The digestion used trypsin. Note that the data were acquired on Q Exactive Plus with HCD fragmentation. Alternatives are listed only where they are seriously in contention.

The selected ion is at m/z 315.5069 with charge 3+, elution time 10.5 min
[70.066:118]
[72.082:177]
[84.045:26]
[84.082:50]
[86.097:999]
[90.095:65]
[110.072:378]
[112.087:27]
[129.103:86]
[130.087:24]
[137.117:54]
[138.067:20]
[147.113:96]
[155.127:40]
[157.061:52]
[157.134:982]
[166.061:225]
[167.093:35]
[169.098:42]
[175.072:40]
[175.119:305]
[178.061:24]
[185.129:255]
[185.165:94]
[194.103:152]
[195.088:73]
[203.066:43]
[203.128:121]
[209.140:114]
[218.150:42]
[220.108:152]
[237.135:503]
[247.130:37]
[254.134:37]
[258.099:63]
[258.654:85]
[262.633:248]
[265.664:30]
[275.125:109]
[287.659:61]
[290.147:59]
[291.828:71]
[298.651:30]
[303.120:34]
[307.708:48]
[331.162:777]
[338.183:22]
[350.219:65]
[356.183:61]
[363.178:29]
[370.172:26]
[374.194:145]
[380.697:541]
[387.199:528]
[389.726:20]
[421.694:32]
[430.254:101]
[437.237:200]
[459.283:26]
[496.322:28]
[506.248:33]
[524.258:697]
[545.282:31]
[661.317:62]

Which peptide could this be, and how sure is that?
{"ALVHHPDR": "almost certain"}

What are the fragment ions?
m/z 175.119: y1
m/z 290.147: y2
m/z 387.199: y3
m/z 194.103: y3++
m/z 524.258: y4
m/z 262.633: y4++
m/z 661.317: y5
m/z 331.162: y5++
m/z 380.697: y6++
m/z 254.134: y6+++
m/z 437.237: y7++
m/z 291.828: y7+++
m/z 185.129: b2
m/z 370.172: y3-NH3
m/z 506.248: y4-H2O
m/z 157.134: a2
m/z 209.140: internal-VH-CO
m/z 237.135: internal-VH
m/z 247.130: internal-HH-CO
m/z 275.125: internal-HH
m/z 350.219: internal-LVH
m/z 374.194: internal-VHH
m/z 70.066: immonium P
m/z 72.082: immonium V
m/z 86.097: immonium L/I
m/z 110.072: immonium H
m/z 112.087: immonium R-NH3